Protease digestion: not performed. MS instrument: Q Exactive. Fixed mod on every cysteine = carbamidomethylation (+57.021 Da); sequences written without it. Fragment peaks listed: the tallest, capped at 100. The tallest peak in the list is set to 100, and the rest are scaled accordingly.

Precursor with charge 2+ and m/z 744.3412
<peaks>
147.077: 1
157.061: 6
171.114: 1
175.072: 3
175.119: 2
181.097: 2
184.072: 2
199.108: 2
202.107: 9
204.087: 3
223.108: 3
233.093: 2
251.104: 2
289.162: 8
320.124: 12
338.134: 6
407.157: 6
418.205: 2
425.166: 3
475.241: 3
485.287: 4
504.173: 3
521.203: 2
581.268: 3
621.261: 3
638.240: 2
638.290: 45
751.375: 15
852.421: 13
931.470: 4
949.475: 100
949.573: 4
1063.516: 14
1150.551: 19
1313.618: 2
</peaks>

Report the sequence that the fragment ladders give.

A neutral mass of 1486.668 Da follows from the precursor at m/z 744.3412 with charge 2+.

From a start of water plus a proton (19.018), the y ions read from the C-terminal end:
y1 175.119: +156.101 = R
y2 289.162: +114.043 = N
y3 418.205: +129.043 = E
y4 581.268: +163.063 = Y
y5 638.290: +57.022 = G
y6 751.375: +113.085 = L/I
y7 852.421: +101.046 = T
y8 949.475: +97.054 = P
y9 1063.516: +114.041 = N
y10 1150.551: +87.035 = S
y11 1313.618: +163.067 = Y
Last y ion to whole peptide (MH+): 174.06 = a gap consistent with S + S

Stepping through the b ions from the N-terminus, beginning from a proton (1.007):
b2 175.072: +174.065 = a gap consistent with S + S
b3 338.134: +163.062 = Y
b4 425.166: +87.032 = S

Together the steps give [174.065]YSNPTLGYENR, with each open stretch written as its mass. L = Leu or Ile.

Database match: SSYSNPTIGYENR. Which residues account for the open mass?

174.065 = SS (calculated 174.064)
Whole peptide: calculated 1486.669 Da, measured 1486.668.

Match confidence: 0.99
Interpreted peaks:
| m/z | ion |
|---|---|
| 175.119 | y1 +R |
| 289.162 | y2 +N |
| 418.205 | y3 +E |
| 581.268 | y4 +Y |
| 638.290 | y5 +G |
| 751.375 | y6 +I |
| 852.421 | y7 +T |
| 949.475 | y8 +P |
| 475.241 | y8++ |
| 1063.516 | y9 +N |
| 1150.551 | y10 +S |
| 1313.618 | y11 +Y |
| 175.072 | b2 +SS |
| 338.134 | b3 +Y |
| 425.166 | b4 +S |
| 621.261 | y5-NH3 |
| 931.470 | y8-H2O |
| 157.061 | b2-H2O |
| 320.124 | b3-H2O |
| 407.157 | b4-H2O |
| 521.203 | b5-H2O |
| 147.077 | a2 |
| 171.114 | internal IG |
| 181.097 | internal PT-H2O |
| 199.108 | internal PT |
| 223.108 | internal SY-CO |
| 233.093 | internal SY-H2O |
| 251.104 | internal SY |